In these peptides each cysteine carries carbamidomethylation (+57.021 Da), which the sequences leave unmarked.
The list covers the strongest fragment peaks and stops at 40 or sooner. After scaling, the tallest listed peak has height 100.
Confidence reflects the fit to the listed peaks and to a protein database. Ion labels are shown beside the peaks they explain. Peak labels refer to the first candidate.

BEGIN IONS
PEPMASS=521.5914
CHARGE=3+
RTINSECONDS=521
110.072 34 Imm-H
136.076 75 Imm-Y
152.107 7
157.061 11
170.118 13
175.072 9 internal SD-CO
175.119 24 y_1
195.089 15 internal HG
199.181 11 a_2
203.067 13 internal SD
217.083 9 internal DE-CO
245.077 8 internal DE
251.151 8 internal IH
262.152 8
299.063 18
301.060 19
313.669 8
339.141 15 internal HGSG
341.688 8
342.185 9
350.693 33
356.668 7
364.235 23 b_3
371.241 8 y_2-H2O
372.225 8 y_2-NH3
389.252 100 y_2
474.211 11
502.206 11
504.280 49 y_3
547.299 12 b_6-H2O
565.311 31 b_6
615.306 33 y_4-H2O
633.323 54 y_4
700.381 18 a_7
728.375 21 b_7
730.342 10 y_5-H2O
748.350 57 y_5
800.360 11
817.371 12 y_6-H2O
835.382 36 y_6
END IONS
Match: IIHGSGYSDEDK(+86.04)R
How sure: strong
Calculated mass: 1561.7372 Da | Mass error: +9.7 ppm | Intensity explained: 80% | Backbone bonds with an ion: 8 of 12 | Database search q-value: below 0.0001 | Order not shown by the fragments: I1-H3, G4-G6

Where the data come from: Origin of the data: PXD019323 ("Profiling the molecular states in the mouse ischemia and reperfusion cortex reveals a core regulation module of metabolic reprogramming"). Sampled organism(s): Mus musculus. The proteins were cleaved with trypsin. The instrument in this experiment was Q Exactive Plus; ions were fragmented by HCD.